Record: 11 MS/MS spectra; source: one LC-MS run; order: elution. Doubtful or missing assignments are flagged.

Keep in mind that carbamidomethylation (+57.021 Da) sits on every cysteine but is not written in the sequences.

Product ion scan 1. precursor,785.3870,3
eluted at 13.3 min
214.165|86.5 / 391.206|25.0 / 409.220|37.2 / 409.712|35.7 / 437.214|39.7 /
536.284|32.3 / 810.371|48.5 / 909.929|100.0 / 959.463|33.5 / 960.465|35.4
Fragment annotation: y7(2+) at 409.712, y15(2+) at 810.371, y17(2+) at 909.929, y18(2+) at 959.463, b4 at 437.214, b5 at 536.284, a4 at 409.220
Sequence: EVAHVAKPTSGQTDDNTTGNRR
Confidence in the match: toss-up
Measured neutral mass: 2353.139 Da

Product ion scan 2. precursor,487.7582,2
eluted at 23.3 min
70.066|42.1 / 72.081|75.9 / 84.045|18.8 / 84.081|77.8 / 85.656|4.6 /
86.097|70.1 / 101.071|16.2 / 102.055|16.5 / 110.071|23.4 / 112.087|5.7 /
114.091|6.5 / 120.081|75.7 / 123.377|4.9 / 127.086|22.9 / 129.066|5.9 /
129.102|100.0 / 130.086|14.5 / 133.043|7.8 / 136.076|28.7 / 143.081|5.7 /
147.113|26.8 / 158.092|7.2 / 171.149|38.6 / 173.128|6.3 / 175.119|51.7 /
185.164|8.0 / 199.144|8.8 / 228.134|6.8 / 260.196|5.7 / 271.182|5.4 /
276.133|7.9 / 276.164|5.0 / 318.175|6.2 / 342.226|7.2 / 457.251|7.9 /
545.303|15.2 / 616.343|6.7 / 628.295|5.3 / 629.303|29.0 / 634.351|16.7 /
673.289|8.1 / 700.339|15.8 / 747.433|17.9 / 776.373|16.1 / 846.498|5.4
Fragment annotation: y1 at 147.113, y3 at 318.175, y6 at 545.303, y7 at 616.343, y8 at 776.373, b2 at 199.144, y1-18 at 129.102, y1-17 at 130.086, a2 at 171.149, internal-GGL at 228.134, imm. V at 72.081, imm. K-17 at 84.081, imm. L/I at 86.097, imm. C(cam) at 133.043
Sequence: VVCAGGLGNK
Confidence in the match: very likely
Calculated mass: 973.5015 Da
Explained intensity: 49%
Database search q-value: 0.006
Measured neutral mass: 973.502 Da
Order not shown by the fragments: G5-L7, G8-N9

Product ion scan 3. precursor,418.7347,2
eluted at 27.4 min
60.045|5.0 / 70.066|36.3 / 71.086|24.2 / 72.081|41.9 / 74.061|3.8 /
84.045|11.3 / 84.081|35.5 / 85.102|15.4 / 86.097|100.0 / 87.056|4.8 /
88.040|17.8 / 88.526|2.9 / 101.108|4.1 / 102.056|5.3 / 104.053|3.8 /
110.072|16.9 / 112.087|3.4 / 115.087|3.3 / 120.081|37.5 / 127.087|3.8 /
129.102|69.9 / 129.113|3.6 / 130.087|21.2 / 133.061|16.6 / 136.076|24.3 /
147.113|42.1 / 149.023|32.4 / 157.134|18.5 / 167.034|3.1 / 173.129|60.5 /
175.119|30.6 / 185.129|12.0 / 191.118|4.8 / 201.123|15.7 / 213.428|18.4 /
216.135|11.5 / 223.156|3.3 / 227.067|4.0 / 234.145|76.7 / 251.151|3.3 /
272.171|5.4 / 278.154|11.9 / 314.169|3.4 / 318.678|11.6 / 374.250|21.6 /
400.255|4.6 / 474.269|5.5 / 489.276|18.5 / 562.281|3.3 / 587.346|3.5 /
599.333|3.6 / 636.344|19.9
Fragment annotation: y1 at 175.119, y3 at 374.250, y4 at 489.276, y5 at 636.344, y5(2+) at 318.678, b2 at 201.123, a1 at 60.045, a2 at 173.129, imm. K-17 at 84.081, imm. L/I at 86.097, imm. D at 88.040, imm. K at 101.108, imm. R-17 at 112.087, imm. F at 120.081, imm. R at 129.113
Sequence: SLFDKAR
Confidence in the match: toss-up
Measured neutral mass: 835.455 Da

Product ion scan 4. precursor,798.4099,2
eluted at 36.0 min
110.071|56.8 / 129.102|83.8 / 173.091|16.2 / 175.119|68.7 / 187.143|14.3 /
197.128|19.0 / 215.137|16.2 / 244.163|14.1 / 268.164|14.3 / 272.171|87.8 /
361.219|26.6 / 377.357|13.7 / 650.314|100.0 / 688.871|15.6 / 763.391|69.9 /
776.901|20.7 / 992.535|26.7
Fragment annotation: no ion series assigned
Sequence: none found
Measured neutral mass: 1594.805 Da

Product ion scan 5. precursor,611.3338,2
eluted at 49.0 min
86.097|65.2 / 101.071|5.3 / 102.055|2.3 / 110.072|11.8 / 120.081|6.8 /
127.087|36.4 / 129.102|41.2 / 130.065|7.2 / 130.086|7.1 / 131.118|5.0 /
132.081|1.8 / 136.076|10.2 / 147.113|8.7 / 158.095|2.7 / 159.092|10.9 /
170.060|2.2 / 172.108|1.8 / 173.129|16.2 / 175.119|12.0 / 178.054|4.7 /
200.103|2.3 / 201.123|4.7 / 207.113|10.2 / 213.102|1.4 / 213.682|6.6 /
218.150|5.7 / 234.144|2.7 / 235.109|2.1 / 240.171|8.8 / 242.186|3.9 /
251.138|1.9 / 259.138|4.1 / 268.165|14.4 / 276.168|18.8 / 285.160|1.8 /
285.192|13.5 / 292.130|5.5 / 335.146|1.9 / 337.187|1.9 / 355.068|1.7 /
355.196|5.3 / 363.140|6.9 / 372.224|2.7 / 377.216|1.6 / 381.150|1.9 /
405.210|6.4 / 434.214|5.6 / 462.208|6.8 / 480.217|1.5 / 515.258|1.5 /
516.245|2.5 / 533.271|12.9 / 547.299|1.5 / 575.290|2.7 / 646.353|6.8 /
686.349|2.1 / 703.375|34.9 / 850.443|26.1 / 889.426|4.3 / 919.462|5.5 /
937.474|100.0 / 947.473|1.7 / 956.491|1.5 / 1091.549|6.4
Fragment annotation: no ion series assigned
Sequence: no peptide assigned
Measured neutral mass: 1220.653 Da

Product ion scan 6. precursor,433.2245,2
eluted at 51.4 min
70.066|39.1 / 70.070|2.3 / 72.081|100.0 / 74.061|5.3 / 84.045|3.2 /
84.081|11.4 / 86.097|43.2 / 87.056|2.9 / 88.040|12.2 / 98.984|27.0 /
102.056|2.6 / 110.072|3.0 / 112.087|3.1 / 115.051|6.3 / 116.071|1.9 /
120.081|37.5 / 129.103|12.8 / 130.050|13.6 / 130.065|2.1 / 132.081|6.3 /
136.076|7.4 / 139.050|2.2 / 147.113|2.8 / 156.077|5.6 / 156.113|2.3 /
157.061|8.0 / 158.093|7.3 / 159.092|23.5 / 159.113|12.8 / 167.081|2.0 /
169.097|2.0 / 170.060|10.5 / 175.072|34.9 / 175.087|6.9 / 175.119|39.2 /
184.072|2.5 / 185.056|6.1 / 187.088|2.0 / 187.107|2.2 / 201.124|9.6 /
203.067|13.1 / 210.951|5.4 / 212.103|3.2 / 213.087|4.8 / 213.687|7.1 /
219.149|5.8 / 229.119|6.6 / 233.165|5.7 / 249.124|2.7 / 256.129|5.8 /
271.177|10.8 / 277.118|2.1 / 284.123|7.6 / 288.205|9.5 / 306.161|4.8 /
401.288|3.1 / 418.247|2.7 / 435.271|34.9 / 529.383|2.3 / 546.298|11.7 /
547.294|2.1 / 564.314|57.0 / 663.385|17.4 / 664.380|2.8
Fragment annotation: y1 at 175.119, y2 at 288.205, y3 at 435.271, y4 at 564.314, y5 at 663.385, b2 at 203.067, y1-17 at 158.093, y2-17 at 271.177, y3-17 at 418.247, y4-18 at 546.298, y4-17 at 547.294, b2-18 at 185.056, b3-18 at 284.123, a1 at 88.040, a2 at 175.072, internal-SV-28 at 159.113, internal-SV-18 at 169.097, internal-SV at 187.107, internal-VE-28 at 201.124, internal-VE at 229.119, internal-EF-28 at 249.124, internal-EF at 277.118, imm. V at 72.081, imm. E-18 at 84.045, imm. L/I at 86.097, imm. E at 102.056, imm. R-17 at 112.087, imm. F at 120.081
Sequence: DSVEFLR
Confidence in the match: very likely
Calculated mass: 864.4341 Da
Explained intensity: 65%
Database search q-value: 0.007
Measured neutral mass: 864.434 Da
Order not shown by the fragments: D1-S2

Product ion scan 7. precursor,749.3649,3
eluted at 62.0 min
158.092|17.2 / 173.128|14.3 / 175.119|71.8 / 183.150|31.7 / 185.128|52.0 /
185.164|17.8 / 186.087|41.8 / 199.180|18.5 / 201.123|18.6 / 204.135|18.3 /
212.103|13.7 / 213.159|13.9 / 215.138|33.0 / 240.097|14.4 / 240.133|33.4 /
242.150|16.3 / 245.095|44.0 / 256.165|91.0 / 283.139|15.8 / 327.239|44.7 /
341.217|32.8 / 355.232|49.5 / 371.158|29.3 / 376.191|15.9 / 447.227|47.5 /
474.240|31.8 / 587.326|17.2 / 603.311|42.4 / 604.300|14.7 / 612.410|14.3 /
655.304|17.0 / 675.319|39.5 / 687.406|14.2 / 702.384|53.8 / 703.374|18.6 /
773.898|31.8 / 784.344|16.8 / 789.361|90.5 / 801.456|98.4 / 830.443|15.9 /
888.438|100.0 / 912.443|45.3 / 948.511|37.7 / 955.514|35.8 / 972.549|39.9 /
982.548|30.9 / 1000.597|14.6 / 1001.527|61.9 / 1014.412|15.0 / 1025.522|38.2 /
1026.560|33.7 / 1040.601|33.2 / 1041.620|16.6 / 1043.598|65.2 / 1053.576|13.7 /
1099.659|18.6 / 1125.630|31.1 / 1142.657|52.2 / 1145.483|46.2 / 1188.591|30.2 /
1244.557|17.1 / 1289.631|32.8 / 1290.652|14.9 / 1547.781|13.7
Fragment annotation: y1 at 175.119, y5 at 655.304, y6 at 784.344, y7 at 912.443, y8 at 1025.522, y9 at 1188.591, y10 at 1289.631, y13(2+) at 773.898, y14(2+) at 830.443, y1-17 at 158.092
Sequence: AAANGSDLGSLTYLKEYETSR
Confidence in the match: very likely
Calculated mass: 2245.0863 Da
Explained intensity: 15%
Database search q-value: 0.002
Measured neutral mass: 2245.073 Da
Order not shown by the fragments: A1-D7, G9-L11, Y17-S20

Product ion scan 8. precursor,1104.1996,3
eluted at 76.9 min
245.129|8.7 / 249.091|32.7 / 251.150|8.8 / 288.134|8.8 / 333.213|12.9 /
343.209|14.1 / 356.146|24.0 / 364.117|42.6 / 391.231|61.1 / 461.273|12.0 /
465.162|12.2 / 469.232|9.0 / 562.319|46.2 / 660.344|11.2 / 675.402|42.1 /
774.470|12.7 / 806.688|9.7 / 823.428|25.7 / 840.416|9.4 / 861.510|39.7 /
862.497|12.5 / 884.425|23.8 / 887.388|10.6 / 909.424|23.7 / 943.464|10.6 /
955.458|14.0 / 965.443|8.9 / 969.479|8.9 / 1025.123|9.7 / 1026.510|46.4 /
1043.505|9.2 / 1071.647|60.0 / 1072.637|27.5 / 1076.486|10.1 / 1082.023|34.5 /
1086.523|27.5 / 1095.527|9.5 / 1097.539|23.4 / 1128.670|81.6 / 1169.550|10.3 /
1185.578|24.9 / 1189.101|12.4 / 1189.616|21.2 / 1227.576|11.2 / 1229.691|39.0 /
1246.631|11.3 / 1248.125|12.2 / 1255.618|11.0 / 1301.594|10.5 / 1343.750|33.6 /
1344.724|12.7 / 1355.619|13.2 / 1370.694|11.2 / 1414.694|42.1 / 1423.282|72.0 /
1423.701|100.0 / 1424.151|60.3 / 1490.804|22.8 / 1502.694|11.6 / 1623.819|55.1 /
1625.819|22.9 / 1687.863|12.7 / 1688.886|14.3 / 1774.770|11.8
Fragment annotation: no ion series assigned
Sequence: unidentified
Measured neutral mass: 3309.577 Da

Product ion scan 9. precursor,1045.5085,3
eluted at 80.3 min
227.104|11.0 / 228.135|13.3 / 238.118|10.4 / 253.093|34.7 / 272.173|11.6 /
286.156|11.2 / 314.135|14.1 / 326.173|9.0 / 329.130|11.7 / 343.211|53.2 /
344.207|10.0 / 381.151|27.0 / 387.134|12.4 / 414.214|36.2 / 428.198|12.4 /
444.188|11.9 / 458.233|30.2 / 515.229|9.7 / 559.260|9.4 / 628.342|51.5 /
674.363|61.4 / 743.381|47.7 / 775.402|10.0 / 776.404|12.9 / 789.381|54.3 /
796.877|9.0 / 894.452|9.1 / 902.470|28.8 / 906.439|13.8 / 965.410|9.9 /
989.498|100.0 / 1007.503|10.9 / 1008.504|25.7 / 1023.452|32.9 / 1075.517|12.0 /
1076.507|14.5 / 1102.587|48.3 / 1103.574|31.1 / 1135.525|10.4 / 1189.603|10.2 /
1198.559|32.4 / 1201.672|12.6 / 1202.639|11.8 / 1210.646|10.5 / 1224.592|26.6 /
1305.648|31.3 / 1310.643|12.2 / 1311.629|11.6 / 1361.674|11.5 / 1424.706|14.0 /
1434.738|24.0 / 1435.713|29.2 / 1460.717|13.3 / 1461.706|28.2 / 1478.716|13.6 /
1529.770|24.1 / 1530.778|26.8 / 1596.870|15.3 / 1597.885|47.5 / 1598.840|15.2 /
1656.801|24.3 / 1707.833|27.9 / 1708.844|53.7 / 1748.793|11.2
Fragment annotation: no ion series assigned
Sequence: no reliable match
Measured neutral mass: 3133.504 Da

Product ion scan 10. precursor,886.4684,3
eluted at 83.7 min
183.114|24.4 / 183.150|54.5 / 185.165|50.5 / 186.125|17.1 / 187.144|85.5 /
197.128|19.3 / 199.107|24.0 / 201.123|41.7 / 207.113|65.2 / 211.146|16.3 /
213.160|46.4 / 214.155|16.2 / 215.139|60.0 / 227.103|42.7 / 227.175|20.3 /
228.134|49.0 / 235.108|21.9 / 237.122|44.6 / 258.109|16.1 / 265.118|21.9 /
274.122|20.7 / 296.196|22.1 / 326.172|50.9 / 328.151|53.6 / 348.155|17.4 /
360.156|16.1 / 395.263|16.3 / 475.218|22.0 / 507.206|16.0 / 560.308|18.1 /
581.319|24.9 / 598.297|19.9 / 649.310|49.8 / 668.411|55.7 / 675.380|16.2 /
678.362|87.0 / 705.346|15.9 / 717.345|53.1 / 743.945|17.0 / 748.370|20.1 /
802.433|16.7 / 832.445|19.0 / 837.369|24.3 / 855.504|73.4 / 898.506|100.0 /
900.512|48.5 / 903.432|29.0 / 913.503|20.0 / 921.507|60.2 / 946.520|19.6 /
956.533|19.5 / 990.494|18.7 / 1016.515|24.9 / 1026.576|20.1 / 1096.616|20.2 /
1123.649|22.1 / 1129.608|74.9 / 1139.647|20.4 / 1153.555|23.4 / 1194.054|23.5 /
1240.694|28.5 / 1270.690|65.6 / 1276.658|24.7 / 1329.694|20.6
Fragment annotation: no ion series assigned
Sequence: none found
Measured neutral mass: 2656.383 Da

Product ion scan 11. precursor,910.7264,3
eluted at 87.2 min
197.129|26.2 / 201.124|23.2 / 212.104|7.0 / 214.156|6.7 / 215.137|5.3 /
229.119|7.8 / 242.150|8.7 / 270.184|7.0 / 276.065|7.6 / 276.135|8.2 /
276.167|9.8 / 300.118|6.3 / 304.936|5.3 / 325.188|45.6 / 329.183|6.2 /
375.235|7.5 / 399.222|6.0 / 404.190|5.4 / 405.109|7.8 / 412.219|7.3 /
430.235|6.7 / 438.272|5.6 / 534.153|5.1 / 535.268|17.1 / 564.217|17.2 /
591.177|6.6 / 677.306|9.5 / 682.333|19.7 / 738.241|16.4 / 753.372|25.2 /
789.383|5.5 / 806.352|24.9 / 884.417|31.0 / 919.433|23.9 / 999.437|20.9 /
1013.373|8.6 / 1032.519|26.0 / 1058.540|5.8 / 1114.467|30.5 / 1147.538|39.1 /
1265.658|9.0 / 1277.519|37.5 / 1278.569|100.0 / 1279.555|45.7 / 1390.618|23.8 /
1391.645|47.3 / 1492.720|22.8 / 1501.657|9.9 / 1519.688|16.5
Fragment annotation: no ion series assigned
Sequence: no peptide assigned
Measured neutral mass: 2729.157 Da
Some peaks fit a peptide that may have been co-isolated: CDEEGFFQPVQLYDDMAFCVTR, charge 3, m/z 909.73; its peaks: b2 at 276.065, y2 at 276.167, y3 at 375.235, b3 at 405.109, b4 at 534.153, y4 at 535.268, y5 at 682.333, b6 at 738.241, y6 at 753.372, y7 at 884.417, y8 at 999.437, b8 at 1013.373, y9 at 1114.467, y11 at 1390.618

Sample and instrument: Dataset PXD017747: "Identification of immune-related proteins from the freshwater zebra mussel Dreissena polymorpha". The sample material stems from Dreissena polymorpha. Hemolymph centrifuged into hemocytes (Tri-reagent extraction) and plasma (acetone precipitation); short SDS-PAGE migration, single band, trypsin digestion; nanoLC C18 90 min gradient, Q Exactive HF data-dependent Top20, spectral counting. Digestion was done with trypsin. Instrument = Q Exactive HF.